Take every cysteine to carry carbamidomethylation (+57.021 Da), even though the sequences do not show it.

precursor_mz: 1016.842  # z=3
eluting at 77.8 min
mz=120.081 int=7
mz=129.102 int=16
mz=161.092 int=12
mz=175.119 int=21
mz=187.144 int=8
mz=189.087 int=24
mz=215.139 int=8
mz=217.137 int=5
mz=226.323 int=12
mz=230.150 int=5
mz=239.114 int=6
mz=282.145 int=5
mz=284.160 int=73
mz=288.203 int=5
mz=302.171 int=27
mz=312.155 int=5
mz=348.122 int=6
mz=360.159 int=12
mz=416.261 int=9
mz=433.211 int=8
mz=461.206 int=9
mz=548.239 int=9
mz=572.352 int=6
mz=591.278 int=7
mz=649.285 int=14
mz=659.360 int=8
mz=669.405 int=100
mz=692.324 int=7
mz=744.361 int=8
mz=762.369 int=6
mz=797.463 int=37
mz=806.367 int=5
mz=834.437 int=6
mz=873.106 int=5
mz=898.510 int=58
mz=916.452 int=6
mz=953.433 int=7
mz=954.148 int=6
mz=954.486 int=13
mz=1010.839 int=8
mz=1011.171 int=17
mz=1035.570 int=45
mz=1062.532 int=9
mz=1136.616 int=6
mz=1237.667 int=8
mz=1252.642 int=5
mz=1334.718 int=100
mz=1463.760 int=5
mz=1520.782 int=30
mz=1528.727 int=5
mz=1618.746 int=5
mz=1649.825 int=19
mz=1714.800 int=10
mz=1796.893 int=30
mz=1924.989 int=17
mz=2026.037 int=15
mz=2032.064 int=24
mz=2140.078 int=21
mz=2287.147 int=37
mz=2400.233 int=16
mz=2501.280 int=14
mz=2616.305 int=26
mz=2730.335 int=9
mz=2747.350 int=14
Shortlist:
1. STLMDTLFNTKFEGEPTTHTQPGVQLR, high
Mods: none
Matched intensity: 88%
Bond coverage: 24 of 26
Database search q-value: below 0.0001
Observed mass: 3047.504 Da
Order not shown by the fragments: S1-T2, G23-V24
Peaks accounted for:
m/z 175.119: y1
m/z 288.203: y2
m/z 416.261: y3
m/z 572.352: y5
m/z 669.405: y6
m/z 797.463: y7
m/z 898.510: y8
m/z 1035.570: y9
m/z 1136.616: y10
m/z 1237.667: y11
m/z 1334.718: y12
m/z 1463.760: y13
m/z 1520.782: y14
m/z 1649.825: y15
m/z 1796.893: y16
m/z 1924.989: y17
m/z 2026.037: y18
m/z 2140.078: y19
m/z 2287.147: y20
m/z 2400.233: y21
m/z 2501.280: y22
m/z 2616.305: y23
m/z 2747.350: y24
m/z 916.452: y24^3
m/z 954.148: y25^3
m/z 189.087: b2
m/z 302.171: b3
m/z 433.211: b4
m/z 548.239: b5
m/z 649.285: b6
m/z 762.369: b7
m/z 1528.727: b13
m/z 1714.800: b15
m/z 954.486: y17-NH3^2
m/z 2730.335: y24-NH3
m/z 284.160: b3-H2O
m/z 744.361: b7-H2O
m/z 161.092: a2
m/z 1010.839: precursor-H2O^3
m/z 1011.171: precursor-NH3^3
m/z 187.144: internal TL-CO
m/z 215.139: internal TL
m/z 230.150: internal TK
m/z 239.114: internal TH
m/z 348.122: internal MDT
m/z 360.159: internal LMD
m/z 461.206: internal TLMD
m/z 120.081: imm(F)

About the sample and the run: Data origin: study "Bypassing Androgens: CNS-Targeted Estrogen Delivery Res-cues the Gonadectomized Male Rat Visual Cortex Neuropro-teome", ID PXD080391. Origin (species): Rattus norvegicus. Experimental condition: strain: Brown Norway; material: visual cortex; treatment: orchiectomy. Protein digestion was performed with trypsin. These spectra were measured on Orbitrap Exploris 480.